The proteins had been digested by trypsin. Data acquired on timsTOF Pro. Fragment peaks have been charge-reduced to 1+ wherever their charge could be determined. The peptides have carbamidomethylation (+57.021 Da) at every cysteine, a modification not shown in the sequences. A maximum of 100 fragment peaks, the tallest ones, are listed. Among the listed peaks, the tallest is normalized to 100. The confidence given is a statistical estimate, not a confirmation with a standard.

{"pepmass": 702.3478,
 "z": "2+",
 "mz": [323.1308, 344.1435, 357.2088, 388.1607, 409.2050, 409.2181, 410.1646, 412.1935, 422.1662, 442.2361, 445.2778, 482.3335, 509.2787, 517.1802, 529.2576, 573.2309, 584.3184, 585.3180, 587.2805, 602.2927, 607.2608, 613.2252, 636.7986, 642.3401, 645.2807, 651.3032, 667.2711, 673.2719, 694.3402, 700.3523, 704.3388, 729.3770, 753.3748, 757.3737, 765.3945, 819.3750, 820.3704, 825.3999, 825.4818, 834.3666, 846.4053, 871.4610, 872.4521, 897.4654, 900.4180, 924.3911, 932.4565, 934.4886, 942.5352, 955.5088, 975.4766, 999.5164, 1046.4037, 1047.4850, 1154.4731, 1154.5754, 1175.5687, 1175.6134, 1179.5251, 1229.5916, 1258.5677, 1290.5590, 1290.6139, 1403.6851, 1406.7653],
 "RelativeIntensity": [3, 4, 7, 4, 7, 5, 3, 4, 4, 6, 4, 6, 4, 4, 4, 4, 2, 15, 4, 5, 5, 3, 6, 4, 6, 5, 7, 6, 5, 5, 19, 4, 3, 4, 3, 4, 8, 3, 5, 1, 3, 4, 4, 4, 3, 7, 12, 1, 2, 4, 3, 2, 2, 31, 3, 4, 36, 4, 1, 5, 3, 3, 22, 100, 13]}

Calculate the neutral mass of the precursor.
The calculation (m/z − 1.00728) × 2 returns 1402.681 Da.

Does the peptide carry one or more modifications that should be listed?
The answer is no.

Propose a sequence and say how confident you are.
  LDKDLDGLEEEK (0.99)

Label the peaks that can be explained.
1403.6851,precursor
1175.5687,y10
1047.4850,y9
1290.6139,y11
704.3388,y6
585.3180,b5
932.4565,y8
357.2088,b3
636.7986,y11-H2O²⁺
700.3523,b6
729.3770,a7
819.3750,y7
757.3737,b7
344.1435,DLD internal
999.5164,b9